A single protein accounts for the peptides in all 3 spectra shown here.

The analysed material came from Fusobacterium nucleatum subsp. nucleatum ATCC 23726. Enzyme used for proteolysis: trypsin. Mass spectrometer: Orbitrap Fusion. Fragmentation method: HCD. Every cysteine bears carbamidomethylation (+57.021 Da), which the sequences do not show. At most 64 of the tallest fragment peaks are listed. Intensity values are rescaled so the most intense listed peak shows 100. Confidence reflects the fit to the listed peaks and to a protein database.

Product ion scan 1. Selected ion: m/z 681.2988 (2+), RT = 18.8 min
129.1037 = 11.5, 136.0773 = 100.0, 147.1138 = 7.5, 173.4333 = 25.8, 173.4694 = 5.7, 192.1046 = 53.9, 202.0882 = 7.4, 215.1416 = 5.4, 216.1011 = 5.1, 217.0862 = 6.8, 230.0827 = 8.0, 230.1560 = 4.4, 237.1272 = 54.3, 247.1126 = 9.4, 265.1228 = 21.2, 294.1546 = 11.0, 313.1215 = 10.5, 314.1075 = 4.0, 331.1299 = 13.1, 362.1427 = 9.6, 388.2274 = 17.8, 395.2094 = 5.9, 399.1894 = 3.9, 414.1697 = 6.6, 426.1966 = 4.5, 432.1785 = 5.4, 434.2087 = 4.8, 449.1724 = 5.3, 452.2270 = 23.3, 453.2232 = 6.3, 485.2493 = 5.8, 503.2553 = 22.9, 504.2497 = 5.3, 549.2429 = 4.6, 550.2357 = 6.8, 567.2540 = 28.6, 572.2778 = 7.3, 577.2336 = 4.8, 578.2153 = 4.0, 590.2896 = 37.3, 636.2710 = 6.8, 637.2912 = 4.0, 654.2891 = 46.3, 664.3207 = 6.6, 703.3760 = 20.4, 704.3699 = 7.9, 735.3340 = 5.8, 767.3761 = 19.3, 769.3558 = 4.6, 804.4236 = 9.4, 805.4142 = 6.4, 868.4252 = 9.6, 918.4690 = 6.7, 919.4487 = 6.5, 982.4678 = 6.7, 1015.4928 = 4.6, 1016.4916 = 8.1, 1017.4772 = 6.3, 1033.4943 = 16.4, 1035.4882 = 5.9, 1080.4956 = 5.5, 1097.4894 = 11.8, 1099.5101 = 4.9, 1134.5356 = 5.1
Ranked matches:
#1 YTDNTLSN[Deamidated]GTM[Oxidation]K: near certain, 99%
Explained peaks: 147.1138 is y1, 294.1546 is y2, 395.2094 is y3, 452.2270 is y4, 567.2540 is y5, 654.2891 is y6, 767.3761 is y7, 868.4252 is y8, 982.4678 is y9, 1097.4894 is y10, 549.2429 is y10^2, 265.1228 is b2, 129.1037 is y1-18, 230.1560 is y2-64, 388.2274 is y4-64, 434.2087 is y4-18, 503.2553 is y5-64, 550.2357 is y5-17, 590.2896 is y6-64, 636.2710 is y6-18, 703.3760 is y7-64, 804.4236 is y8-64, 426.1966 is y8-17^2, 918.4690 is y9-64, 1033.4943 is y10-64, 247.1126 is b2-18, 362.1427 is b3-18, 577.2336 is b5-18, 578.2153 is b5-17, 237.1272 is a2, 313.1215 is internal-TDN-18, 331.1299 is internal-TDN, 432.1785 is internal-TDNT, 136.0773 is imm Y

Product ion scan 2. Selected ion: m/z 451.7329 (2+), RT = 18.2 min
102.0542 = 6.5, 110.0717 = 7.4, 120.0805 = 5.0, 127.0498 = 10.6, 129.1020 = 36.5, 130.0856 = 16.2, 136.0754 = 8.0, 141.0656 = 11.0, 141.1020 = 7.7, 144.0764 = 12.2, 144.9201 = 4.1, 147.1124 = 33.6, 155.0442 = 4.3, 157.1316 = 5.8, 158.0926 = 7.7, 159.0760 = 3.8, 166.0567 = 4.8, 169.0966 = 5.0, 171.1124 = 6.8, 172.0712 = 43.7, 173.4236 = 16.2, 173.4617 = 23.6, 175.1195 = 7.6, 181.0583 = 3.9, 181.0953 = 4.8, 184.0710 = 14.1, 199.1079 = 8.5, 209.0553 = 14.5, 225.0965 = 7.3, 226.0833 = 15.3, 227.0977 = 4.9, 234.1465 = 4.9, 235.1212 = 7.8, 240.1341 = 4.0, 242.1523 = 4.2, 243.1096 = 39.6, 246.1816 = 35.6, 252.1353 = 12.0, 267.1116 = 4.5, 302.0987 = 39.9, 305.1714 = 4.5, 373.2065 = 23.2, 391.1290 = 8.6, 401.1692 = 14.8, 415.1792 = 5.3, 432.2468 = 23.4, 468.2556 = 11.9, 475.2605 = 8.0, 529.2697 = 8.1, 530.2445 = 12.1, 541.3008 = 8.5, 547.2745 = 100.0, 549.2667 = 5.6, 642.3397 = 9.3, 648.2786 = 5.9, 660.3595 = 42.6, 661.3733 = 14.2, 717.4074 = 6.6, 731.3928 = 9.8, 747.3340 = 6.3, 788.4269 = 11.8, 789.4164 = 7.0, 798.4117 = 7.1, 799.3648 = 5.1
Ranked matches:
#1 NGAIN[Deamidated]GEVK: near certain, 99%
Explained peaks: 147.1124 is y1, 246.1816 is y2, 432.2468 is y4, 547.2745 is y5, 660.3595 is y6, 731.3928 is y7, 788.4269 is y8, 172.0712 is b2, 243.1096 is b3, 129.1020 is y1-18, 130.0856 is y1-17, 529.2697 is y5-18, 530.2445 is y5-17, 155.0442 is b2-17, 225.0965 is b3-18, 226.0833 is b3-17, 144.0764 is a2, 242.1523 is internal-GAI, 302.0987 is internal-N[Deamidated]GE, 401.1692 is internal-N[Deamidated]GEV, 102.0542 is imm E

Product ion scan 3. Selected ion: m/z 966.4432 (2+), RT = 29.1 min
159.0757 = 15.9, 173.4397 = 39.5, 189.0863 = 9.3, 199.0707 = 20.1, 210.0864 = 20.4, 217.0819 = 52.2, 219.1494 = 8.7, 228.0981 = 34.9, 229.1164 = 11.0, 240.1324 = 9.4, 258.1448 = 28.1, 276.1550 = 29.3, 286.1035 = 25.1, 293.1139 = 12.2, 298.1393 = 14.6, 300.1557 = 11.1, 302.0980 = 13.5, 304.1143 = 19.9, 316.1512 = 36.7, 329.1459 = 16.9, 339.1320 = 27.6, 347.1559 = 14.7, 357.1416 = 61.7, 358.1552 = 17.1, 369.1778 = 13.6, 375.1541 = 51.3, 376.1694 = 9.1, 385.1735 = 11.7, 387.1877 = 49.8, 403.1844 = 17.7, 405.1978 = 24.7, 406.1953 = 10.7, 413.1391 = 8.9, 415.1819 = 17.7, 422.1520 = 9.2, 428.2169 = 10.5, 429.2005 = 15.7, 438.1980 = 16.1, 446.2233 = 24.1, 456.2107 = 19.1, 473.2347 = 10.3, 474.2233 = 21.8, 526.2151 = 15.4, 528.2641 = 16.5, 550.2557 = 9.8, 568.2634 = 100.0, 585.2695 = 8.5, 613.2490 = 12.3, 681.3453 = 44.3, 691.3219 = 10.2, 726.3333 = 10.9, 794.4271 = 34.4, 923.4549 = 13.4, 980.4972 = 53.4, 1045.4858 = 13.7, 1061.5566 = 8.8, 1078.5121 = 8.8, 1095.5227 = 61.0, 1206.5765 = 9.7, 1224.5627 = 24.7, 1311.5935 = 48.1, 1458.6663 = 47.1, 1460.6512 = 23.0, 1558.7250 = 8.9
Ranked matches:
#1 ASSEVFSEN[Deamidated]GELLYEEK: near certain, 99%
Explained peaks: 276.1550 is y2, 405.1978 is y3, 568.2634 is y4, 681.3453 is y5, 794.4271 is y6, 980.4972 is y8, 1095.5227 is y9, 1224.5627 is y10, 1311.5935 is y11, 1458.6663 is y12, 159.0757 is b2, 375.1541 is b4, 474.2233 is b5, 258.1448 is y2-18, 387.1877 is y3-18, 550.2557 is y4-18, 228.0981 is b3-18, 357.1416 is b4-18, 456.2107 is b5-18, 347.1559 is a4, 446.2233 is a5, 189.0863 is internal-SE-28, 199.0707 is internal-SE-18, 217.0819 is internal-SE, 229.1164 is internal-EV, 286.1035 is internal-SSE-18, 293.1139 is internal-YE, 298.1393 is internal-SEV-18, 300.1557 is internal-GEL, 302.0980 is internal-EN[Deamidated]G, 304.1143 is internal-SSE, 316.1512 is internal-SEV, 403.1844 is internal-SSEV, 406.1953 is internal-LYE, 415.1819 is internal-N[Deamidated]GEL

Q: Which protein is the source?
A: MORN repeat protein (HMPREF0397_2085, D5RFV0).

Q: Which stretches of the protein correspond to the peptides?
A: ASSEVFSENGELLYEEK (84-100), YTDNTLSNGTMK (238-249), NGAINGEVK (287-295).

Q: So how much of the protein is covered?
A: 38 of 343 residues covered (11%).